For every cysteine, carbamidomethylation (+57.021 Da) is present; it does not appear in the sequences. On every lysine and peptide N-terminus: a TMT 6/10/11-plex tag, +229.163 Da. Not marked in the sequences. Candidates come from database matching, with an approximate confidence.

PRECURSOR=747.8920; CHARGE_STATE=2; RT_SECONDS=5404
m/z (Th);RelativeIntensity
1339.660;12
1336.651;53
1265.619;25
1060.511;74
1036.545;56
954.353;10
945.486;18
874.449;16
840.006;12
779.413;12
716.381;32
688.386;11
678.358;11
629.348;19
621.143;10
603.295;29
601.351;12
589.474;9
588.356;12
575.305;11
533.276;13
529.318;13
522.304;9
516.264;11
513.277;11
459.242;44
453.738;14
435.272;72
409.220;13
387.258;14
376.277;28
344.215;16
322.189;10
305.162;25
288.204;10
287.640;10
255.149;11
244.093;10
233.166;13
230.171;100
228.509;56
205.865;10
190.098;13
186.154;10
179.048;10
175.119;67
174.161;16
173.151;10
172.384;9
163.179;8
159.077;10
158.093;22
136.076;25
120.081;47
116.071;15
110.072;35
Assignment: GGDGSLTGADLFR - firm, 99%
Modifications: only the fixed ones; Molecular formula: C61[13C]4H104N17[15N]O22; Theoretical neutral mass: 1493.7677 Da; Precursor error: +1.2 ppm; Matched intensity: 56%; Cleavages seen: 11 of 12; Order taken from the database: G1-G2
Peak labels: 120.081 (immonium F), 158.093 (y1-NH3), 159.077 (int. TG), 175.119 (y1), 230.171 (cleaved tag), 244.093 (int. GAD), 305.162 (y2-NH3), 322.189 (y2), 344.215 (b2), 435.272 (y3), 459.242 (b3), 516.264 (b4), 533.276 (y4-NH3), 603.295 (b5), 678.358 (y6), 688.386 (a6), 716.381 (b6), 779.413 (y7), 874.449 (b8), 945.486 (b9), 1036.545 (y10), 1060.511 (b10)

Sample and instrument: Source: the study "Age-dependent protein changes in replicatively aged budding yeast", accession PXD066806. Source organism: Saccharomyces cerevisiae. The sample: strain: BY4743 (diploid); material: isolated nuclei. Protease: trypsin. MS instrument: Q Exactive.